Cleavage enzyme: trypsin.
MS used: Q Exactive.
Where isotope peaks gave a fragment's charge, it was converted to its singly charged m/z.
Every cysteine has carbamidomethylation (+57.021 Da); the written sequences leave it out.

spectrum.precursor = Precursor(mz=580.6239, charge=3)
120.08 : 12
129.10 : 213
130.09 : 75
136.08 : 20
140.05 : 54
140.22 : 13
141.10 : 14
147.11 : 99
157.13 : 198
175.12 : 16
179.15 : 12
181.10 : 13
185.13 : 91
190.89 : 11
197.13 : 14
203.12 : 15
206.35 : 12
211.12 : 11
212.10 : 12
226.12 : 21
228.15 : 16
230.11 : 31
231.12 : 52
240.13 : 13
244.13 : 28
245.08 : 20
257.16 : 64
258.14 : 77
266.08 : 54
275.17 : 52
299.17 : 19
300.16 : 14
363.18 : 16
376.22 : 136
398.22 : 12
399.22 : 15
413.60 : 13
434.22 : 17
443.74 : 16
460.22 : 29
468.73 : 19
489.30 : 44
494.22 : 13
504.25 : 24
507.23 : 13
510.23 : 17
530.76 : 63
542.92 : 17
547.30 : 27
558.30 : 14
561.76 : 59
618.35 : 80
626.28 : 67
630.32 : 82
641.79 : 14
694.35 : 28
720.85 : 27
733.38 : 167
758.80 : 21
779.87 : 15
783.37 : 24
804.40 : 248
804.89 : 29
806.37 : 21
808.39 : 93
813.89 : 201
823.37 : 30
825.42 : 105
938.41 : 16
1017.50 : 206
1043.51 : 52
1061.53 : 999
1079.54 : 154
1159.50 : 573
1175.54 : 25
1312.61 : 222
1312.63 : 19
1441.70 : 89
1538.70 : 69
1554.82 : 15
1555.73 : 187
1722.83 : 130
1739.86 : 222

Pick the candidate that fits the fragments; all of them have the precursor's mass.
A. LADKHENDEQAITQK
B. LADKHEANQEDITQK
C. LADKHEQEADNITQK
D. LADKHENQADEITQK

Option: D; peptide: LADKHENQADEITQK. The counts of b and y ions that match are 14 for A, 15 for B, 13 for C and 20 for D.

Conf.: confident
Interpreted peaks: y1-H2O = 129.10; y1-NH3 = 130.09; y1 = 147.11; a2 = 157.13; b2 = 185.13; y2-H2O = 257.16; y2-NH3 = 258.14; y2 = 275.17; b3 = 300.16; y3 = 376.22; b8-NH3++ = 460.22; b8++ = 468.73; y4 = 489.30; b9++ = 504.25; internal DKHE = 510.23; b5-H2O = 547.30; b10++ = 561.76; y5 = 618.35; b11++ = 626.28; b6 = 694.35; y12++ = 720.85; y6 = 733.38; y7 = 804.40; y14-H2O++ = 804.89; b7 = 808.39; y14++ = 813.89; y10 = 1175.54; y11 = 1312.61; y13-NH3 = 1538.70; y13 = 1555.73; parent = 1739.86